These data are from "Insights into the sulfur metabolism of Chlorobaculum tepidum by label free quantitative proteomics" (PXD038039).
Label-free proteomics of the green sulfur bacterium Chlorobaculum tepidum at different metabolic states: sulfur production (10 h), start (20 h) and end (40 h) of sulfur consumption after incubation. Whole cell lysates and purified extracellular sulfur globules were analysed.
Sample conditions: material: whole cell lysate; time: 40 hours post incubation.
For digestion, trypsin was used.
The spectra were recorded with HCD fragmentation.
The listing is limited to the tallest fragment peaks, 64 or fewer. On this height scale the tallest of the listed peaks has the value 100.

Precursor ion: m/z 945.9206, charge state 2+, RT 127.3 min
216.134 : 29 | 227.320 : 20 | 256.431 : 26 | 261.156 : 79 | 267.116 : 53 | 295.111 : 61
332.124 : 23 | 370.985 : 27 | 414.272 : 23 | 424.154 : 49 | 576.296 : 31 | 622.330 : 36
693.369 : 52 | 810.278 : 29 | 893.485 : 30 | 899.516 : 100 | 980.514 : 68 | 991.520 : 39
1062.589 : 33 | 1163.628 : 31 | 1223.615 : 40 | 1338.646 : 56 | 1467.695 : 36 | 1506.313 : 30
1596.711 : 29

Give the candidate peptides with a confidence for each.
M(ox)FEEN(deam)GWSTVAAFQTR, probability 99%

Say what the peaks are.
267.116: a2, 295.111: b2, 424.154: b3, 622.330: y5, 693.369: y6, 893.485: y8, 980.514: y9, 1223.615: y11, 1338.646: y12, 1467.695: y13

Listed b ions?
b2 and b3.

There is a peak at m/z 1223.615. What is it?
The m/z 1223.615 peak is y11, meaning the last 11 residues (GWSTVAAFQTR), charge 1+.

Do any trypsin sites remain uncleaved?
No.

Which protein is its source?
Sulfate adenylyltransferase (sat, Q8KE30), residues 185 to 200.